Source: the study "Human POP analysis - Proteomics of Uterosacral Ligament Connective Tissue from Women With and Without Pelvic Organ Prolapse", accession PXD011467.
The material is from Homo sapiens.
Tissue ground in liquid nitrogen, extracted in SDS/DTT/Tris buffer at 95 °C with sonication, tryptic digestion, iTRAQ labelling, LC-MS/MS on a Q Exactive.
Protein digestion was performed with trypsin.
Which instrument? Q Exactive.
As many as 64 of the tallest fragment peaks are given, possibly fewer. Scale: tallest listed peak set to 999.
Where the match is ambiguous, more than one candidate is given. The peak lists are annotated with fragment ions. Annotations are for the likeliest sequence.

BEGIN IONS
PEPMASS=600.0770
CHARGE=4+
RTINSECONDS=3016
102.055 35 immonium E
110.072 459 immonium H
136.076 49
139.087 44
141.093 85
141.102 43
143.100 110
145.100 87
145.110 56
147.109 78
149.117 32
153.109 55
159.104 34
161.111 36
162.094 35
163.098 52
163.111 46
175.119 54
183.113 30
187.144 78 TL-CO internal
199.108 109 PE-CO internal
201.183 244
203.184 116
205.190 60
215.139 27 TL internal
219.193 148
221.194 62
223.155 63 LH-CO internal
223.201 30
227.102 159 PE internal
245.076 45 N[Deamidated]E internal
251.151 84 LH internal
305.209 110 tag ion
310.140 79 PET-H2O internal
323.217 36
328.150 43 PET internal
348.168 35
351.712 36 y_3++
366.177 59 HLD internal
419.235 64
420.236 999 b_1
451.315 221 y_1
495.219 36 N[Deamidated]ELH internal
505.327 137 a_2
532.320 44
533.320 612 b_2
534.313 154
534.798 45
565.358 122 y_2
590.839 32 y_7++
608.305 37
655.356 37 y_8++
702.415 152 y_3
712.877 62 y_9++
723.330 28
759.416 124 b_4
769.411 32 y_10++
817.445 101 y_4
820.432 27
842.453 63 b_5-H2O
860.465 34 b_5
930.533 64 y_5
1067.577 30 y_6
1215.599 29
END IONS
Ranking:
  [iTRAQ8plex]-DLPETLN[Deamidated]ELHLDHNK[iTRAQ8plex] [95%]
Molecular formula: C91[13C]14H169N27[15N]2O34; Precursor mass error: -0.3 ppm; Explained intensity: 67%; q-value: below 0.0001; Protein match: Biglycan (BGN, P21810); Order taken from the database: P3-E4